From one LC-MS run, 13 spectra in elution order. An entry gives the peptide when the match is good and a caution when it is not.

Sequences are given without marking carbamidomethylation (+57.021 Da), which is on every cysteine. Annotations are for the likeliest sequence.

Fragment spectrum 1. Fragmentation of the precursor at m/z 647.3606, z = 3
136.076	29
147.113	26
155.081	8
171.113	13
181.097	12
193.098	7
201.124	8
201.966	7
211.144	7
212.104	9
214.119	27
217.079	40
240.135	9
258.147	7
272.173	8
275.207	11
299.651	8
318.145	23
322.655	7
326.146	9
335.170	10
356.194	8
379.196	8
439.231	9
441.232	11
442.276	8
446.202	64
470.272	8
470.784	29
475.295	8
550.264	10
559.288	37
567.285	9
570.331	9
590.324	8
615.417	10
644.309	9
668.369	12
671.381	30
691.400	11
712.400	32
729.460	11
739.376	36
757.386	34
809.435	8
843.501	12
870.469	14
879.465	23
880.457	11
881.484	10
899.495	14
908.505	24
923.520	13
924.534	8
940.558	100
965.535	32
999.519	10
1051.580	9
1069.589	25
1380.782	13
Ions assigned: no assignments
Assignment: none found

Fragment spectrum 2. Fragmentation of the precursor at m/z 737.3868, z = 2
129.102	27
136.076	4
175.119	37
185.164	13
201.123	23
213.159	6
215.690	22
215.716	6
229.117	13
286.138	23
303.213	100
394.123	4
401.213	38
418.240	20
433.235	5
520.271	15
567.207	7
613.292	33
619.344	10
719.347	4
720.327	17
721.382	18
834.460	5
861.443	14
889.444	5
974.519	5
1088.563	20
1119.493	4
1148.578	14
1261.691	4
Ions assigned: no assignments
Assignment: no peptide assigned

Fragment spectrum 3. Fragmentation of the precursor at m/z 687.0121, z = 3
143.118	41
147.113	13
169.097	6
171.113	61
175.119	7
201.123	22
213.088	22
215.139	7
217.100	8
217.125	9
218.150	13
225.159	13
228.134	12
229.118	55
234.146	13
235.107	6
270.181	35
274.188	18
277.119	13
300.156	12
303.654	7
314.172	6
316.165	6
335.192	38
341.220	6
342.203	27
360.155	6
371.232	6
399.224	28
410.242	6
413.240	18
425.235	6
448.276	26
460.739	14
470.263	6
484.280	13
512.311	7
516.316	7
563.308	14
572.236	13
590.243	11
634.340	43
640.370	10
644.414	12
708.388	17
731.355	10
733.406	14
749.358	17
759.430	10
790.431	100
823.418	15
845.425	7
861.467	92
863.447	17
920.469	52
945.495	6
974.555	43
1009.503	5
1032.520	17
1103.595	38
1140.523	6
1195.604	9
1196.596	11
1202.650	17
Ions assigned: no assignments
Assignment: no peptide assigned
A peptide near this m/z would explain some peaks: AVVELAGVADITSK, 2+, precursor 686.89. Ions: 147.113 is y1; 171.113 is b2; 234.146 is y2; 270.181 is b3; 335.192 is y3; 399.224 is b4; 448.276 is y4; 512.311 is b5; 634.340 is y6; 640.370 is b7; 733.406 is y7; 790.431 is y8; 861.467 is y9; 974.555 is y10; 1103.595 is y11

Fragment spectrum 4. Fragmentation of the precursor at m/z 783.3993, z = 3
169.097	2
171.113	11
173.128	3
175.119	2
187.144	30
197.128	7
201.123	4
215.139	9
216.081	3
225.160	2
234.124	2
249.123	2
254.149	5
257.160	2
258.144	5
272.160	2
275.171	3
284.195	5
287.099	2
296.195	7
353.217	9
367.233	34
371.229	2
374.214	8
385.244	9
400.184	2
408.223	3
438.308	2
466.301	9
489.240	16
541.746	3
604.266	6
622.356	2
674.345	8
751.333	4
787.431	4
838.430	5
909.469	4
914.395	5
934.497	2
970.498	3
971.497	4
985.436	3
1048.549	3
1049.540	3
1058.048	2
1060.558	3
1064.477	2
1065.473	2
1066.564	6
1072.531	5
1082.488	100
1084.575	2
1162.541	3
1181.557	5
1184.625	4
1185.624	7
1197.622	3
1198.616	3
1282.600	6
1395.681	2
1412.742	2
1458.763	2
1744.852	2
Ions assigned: no assignments
Assignment: unknown
A peptide near this m/z would explain some peaks: TISGLVRPSSGEINFLGNDIQK, 3+, precursor 782.42. Ions: 215.139 is b2; 275.171 is y2; 674.345 is y6; 787.431 is y7; 934.497 is y8; 1048.549 is y9; 1184.625 is b12

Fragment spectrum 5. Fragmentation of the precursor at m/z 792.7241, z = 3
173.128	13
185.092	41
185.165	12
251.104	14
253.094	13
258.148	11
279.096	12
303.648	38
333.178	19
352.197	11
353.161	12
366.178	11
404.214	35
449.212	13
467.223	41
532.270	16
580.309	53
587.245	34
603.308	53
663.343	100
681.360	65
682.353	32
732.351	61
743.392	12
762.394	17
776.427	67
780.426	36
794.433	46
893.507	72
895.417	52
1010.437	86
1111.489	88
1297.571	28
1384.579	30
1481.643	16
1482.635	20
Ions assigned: no assignments
Assignment: unknown

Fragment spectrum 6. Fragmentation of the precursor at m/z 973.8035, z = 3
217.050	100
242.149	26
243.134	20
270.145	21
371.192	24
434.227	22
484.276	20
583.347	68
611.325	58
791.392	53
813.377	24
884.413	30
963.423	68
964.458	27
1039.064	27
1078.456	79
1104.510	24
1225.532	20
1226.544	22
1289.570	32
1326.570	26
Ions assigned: no assignments
Assignment: no reliable match
A peptide near this m/z would explain some peaks: GALELVIKPYDTYQTFDGDGQATSAEK, 3+, precursor 973.14. Ions: 242.149 is b3; 371.192 is b4; 434.227 is y4; 484.276 is b5; 583.347 is b6; 791.392 is y8; 1225.532 is y12

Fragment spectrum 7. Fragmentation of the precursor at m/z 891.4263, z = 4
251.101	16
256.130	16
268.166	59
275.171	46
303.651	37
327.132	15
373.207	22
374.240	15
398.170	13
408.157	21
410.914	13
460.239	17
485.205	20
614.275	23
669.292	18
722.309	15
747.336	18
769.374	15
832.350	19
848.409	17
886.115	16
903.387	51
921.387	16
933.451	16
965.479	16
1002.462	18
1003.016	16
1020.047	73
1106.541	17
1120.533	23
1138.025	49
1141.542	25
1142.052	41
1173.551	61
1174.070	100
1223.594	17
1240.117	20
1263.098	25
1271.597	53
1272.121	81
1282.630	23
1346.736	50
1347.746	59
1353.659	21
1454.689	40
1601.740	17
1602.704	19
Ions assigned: no assignments
Assignment: unassigned

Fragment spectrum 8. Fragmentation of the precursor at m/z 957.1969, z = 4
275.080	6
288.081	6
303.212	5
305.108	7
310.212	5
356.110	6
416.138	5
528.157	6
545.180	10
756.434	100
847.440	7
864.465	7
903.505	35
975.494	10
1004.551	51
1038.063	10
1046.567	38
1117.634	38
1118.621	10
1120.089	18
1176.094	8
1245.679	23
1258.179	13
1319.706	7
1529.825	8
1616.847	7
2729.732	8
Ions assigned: no assignments
Assignment: unknown
A peptide near this m/z would explain some peaks: GDDQEFSEENCFQFPLQHSGNIQLTFPENIRK, 4+, precursor 956.95. Ions: 288.081 is b3; 303.212 is y2; 416.138 is b4; 545.180 is b5; 756.434 is y6; 903.505 is y7; 1004.551 is y8; 1117.634 is y9

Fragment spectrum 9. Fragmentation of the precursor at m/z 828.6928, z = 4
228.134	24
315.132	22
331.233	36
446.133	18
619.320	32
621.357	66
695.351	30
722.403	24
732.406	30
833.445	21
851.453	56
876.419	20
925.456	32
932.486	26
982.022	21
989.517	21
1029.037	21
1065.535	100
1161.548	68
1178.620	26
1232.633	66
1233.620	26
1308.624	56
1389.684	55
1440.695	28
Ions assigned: no assignments
Assignment: unidentified

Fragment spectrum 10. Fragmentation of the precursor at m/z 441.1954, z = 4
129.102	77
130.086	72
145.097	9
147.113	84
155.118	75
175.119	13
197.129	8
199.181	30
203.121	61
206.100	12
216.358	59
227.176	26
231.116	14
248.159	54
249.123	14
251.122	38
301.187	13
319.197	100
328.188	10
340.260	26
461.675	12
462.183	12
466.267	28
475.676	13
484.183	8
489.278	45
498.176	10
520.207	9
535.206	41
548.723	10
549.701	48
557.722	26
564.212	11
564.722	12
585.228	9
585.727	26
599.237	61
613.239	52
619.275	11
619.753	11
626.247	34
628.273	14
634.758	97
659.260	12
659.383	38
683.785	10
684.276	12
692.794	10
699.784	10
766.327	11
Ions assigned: no assignments
Assignment: no reliable match

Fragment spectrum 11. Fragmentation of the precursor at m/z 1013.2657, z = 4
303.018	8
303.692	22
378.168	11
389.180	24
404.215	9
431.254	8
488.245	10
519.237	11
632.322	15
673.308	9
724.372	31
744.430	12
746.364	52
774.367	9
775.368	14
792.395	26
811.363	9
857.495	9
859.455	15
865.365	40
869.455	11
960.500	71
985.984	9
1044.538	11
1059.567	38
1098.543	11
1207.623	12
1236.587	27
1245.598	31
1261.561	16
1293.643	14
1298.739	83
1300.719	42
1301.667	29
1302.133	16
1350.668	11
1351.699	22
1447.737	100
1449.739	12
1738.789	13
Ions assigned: no assignments
Assignment: no confident match

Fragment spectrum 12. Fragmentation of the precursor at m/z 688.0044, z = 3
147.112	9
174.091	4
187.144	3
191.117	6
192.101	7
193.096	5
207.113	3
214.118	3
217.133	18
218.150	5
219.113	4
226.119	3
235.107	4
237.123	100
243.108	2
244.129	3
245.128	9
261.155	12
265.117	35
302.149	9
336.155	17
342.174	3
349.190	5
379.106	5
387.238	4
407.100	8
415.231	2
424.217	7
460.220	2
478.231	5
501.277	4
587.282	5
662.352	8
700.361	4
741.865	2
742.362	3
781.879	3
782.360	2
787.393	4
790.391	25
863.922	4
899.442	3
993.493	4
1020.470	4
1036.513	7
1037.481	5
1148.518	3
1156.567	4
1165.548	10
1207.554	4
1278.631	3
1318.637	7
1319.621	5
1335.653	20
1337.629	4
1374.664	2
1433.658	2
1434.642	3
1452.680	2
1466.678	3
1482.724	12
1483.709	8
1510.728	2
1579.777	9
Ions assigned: no assignments
Assignment: no peptide assigned

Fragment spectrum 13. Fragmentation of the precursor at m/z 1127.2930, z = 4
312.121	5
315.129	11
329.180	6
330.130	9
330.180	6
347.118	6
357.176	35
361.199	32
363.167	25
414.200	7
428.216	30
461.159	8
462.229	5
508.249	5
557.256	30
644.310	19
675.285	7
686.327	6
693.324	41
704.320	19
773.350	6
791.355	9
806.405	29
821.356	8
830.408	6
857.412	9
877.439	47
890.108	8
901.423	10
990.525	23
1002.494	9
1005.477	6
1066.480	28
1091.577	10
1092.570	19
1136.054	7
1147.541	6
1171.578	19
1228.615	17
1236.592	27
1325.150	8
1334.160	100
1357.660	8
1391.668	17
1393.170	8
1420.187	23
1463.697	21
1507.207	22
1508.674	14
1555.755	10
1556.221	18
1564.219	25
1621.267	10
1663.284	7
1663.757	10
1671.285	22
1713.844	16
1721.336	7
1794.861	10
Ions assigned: no assignments
Assignment: not identified

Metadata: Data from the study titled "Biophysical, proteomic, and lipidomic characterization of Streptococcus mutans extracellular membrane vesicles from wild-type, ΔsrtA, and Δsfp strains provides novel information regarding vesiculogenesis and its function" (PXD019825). In terms of species, the sample is from Streptococcus mutans serotype C. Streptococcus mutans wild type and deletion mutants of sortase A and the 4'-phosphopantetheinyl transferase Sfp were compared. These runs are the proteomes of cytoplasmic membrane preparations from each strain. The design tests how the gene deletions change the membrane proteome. Experimental condition: material: cytoplasmic membrane; medium: Terleckyj defined medium; genotype: srtA deletion. Digestion was done with trypsin. Spectra from Q Exactive HF.